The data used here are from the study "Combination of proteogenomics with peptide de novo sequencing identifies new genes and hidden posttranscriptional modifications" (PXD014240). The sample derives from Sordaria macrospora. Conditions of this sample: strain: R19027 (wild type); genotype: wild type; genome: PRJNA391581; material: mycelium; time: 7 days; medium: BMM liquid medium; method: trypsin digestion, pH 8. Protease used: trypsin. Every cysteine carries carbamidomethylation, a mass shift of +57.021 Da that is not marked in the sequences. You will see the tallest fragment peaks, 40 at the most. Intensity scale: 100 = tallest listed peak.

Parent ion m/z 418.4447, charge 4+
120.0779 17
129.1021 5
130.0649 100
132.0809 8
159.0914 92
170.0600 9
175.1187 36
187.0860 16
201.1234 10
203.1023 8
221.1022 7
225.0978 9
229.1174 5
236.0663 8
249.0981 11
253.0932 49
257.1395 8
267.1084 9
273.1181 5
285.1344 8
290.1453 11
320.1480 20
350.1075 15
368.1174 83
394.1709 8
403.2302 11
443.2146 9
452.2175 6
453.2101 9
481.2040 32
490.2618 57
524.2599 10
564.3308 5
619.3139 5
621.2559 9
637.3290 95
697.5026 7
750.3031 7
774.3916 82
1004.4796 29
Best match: DHDLWTEHFSLDR (high)
Mods: none | Monoisotopic mass: 1669.7485 Da | Explained intensity: 74% | Bond coverage: 11 of 12 | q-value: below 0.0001 | Protein: Nudix hydrolase domain-containing protein (SMACR_07688, A0A8S9A2U0) | Position in protein: 154-166 | Measured neutral mass: 1669.750 Da | Stretches of unproven order: D1-H2
Peaks accounted for: immonium W (159.0914), y1 (175.1187), int SL (201.1234), a2 (225.0978), int DL (229.1174), int EH-H2O (249.0981), b2 (253.0932), int HF-CO (257.1395), int EH (267.1084), y2-NH3 (273.1181), int HF (285.1344), y2 (290.1453), b3-H2O (350.1075), b3 (368.1174), y3 (403.2302), y7-H2O++ (443.2146), y7++ (452.2175), a4 (453.2101), b4 (481.2040), y4 (490.2618), y5-H2O (619.3139), y5 (637.3290), y6 (774.3916), y8 (1004.4796)